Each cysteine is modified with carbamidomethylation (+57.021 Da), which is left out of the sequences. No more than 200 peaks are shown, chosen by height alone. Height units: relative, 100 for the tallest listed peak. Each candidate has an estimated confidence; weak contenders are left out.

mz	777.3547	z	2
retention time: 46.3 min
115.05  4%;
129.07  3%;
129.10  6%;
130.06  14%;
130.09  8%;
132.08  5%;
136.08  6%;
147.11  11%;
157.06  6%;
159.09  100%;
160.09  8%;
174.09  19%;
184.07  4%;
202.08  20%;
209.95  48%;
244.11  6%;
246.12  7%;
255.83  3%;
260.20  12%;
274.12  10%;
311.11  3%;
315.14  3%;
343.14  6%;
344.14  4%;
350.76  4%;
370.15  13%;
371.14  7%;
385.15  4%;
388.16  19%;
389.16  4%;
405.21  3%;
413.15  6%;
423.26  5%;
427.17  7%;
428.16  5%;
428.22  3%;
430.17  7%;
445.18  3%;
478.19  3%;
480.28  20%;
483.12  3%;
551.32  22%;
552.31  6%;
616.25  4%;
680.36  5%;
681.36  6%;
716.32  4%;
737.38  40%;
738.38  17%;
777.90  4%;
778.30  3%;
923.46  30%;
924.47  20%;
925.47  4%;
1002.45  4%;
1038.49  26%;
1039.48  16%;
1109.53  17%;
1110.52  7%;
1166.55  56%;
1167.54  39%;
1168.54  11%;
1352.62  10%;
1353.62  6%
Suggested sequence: NSWGADWGEAGYLK
Est. probability: 0.99
PTMs: none
Monoisotopic mass: 1552.6947 Da
Precursor error: +0.1 ppm
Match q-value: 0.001
Protein match: Cysteine protease (DDB_G0291191, Q54F16)
Residues: 316-329
Species: Dictyostelium discoideum
Neutral mass: 1552.695 Da
Order not shown by the fragments: N1-S2
Fragment annotation: 129.07 int(GA) | 129.10 y(1)-18 | 130.09 y(1)-17 | 136.08 immonium Y | 147.11 y(1) | 159.09 immonium W | 160.09 immonium W isotope | 174.09 a(2) | 184.07 b(2)-18 | 202.08 b(2) | 244.11 int(WG) | 246.12 int(SW-28) | 260.20 y(2) | 274.12 int(SW) | 315.14 int(WGA) | 370.15 b(3)-18 | 371.14 b(3)-17 | 388.16 b(3) | 405.21 int(AGYL) | 423.26 y(3) | 427.17 b(4)-18 | 428.16 b(4)-17 | 430.17 int(WGAD) | 445.18 b(4) | 480.28 y(4) | 551.32 y(5) | 680.36 y(6) | 737.38 y(7) | 738.38 y(7) isotope | 923.46 y(8) | 924.47 y(8) isotope | 925.47 y(8) 2nd isotope | 1038.49 y(9) | 1039.48 y(9) isotope | 1109.53 y(10) | 1166.55 y(11) | 1167.54 y(11) isotope | 1168.54 y(11) 2nd isotope | 1352.62 y(12) | 1353.62 y(12) isotope

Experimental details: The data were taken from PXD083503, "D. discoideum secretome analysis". The biological source of the sample is Dictyostelium discoideum. The digestion used trypsin. MS/MS acquired on Q Exactive.